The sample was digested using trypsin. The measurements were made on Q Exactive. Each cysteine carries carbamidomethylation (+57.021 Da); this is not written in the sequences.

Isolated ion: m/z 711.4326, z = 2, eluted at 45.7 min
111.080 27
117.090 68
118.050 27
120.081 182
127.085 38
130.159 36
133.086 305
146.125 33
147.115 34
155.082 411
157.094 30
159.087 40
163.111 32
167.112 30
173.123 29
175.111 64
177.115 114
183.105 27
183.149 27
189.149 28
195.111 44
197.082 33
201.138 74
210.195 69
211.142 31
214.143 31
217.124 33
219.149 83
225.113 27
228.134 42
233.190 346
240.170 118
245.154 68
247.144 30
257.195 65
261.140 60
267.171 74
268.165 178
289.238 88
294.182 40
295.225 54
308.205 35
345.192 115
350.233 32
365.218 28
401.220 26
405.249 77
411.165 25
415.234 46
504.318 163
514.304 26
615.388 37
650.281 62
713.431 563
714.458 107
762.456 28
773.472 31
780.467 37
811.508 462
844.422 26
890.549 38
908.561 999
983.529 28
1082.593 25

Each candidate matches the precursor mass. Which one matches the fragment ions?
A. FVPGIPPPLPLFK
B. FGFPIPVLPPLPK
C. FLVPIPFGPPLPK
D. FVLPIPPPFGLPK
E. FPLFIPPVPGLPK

(A)

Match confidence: 99%
Peak identities: 908.561: y8, 811.508: y7, 120.081: F immonium, 268.165: int PGI, 504.318: y4, 714.458: y6, 219.149: a2, 405.249: int IPPP, 294.182: y2, 615.388: int PPPLPL, 147.115: y1, 247.144: b2, 365.218: int PGIP, 514.304: b5, 401.220: b4